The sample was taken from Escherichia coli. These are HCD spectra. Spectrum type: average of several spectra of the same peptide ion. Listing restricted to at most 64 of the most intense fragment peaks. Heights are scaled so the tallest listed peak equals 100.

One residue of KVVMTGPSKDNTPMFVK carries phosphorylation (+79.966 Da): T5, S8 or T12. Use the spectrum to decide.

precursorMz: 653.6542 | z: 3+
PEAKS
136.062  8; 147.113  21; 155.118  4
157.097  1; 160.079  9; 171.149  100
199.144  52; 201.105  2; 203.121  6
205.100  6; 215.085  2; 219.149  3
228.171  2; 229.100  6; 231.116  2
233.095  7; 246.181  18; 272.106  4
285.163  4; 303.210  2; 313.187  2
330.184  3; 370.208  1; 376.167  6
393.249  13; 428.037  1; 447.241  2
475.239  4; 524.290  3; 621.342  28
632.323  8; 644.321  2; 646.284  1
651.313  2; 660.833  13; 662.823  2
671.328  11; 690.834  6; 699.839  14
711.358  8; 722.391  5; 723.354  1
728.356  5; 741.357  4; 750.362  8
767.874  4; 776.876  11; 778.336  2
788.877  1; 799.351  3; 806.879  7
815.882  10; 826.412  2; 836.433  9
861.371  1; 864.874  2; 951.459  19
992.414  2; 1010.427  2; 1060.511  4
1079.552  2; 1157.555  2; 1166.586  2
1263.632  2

The modification lies on T5, hence KVVMT(ph)GPSKDNTPMFVK. Modification at T5 explains y11^2 at 632.323, y12^2 at 660.833 and y10 at 1166.586; modification at S8 does not. Looking at y12^2 at 660.833, y7 at 836.433 and y8 at 951.459, the match is with T5, not with T12.

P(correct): 99%
Explained peaks: 147.113 [y1], 246.181 [y2], 393.249 [y3], 524.290 [y4], 621.342 [y5], 722.391 [y6], 836.433 [y7], 951.459 [y8], 1079.552 [y9], 1166.586 [y10], 1263.632 [y11], 632.323 [y11^2], 660.833 [y12^2], 228.171 [b2], 767.874 [y14-98^2], 155.118 [b3-18^2], 313.187 [internal PSK], 330.184 [internal VVM], 370.208 [internal GPSK], 376.167 [internal PMF], 475.239 [internal PMFV]